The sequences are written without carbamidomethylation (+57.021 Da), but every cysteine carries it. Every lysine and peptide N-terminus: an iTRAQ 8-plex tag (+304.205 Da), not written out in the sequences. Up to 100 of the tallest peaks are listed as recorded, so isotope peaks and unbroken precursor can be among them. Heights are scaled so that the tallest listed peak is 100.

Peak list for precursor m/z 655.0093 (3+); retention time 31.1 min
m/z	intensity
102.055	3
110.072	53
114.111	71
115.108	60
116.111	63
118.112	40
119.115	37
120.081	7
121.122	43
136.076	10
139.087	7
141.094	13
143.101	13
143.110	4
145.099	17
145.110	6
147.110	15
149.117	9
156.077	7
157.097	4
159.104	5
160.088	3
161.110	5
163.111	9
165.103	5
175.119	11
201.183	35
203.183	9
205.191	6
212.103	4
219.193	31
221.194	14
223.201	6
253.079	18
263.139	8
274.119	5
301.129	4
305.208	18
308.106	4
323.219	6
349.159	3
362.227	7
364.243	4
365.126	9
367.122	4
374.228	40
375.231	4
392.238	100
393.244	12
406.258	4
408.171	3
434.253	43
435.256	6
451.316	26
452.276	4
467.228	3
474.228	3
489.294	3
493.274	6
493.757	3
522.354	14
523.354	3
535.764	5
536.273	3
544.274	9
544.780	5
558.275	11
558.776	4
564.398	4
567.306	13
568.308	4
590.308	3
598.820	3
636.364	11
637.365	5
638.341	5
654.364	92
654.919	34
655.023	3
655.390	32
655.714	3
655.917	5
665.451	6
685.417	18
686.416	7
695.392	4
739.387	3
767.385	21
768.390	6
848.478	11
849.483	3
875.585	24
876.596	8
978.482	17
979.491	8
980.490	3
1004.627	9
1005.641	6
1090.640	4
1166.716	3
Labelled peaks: y1 +K (451.316) | y2 +A (522.354) | y3 +Y (685.417) | y4 +Y (848.478) | y5++ +H (493.274) | y7++ +PN (598.820) | b1 +F (452.276) | b2 +D (567.306) | b3 +A (638.341) | b4 +E (767.385) | b6 +PN (978.482) | b7++ +H (558.275) | y7-NH3++ (590.308) | a4 (739.387) | PNH internal (349.159) | immonium E (102.055) | immonium H (110.072) | immonium Y (136.076) | reporter (114.111) | reporter (115.108) | reporter (116.111) | reporter (118.112) | reporter (119.115) | reporter (121.122) | y2 isotope (523.354) | b7++ isotope (558.776) | b2 isotope (568.308) | y3 isotope (686.416) | b4 isotope (768.390) | y4 isotope (849.483) | b6 isotope (979.491) | b6 2nd isotope (980.490)
First choice: FDAEPNHYYAK
Certainty: confident
Elemental formula: C77[13C]14H131N21[15N]2O25 | Bonds covered: 9 of 10 | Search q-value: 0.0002 | Species: Penaeus vannamei | Neutral mass: 1962.006 Da | Residues whose order the peaks leave open: P5-N6

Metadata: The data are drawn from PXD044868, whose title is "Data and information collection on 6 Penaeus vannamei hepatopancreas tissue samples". The sample comes from Penaeus vannamei. Sample details: material: hepatopancreas; treatment: white spot syndrome virus infection; time: 12 h post infection. Proteins were cut into peptides with trypsin. Mass spectrometer used: Q Exactive HF.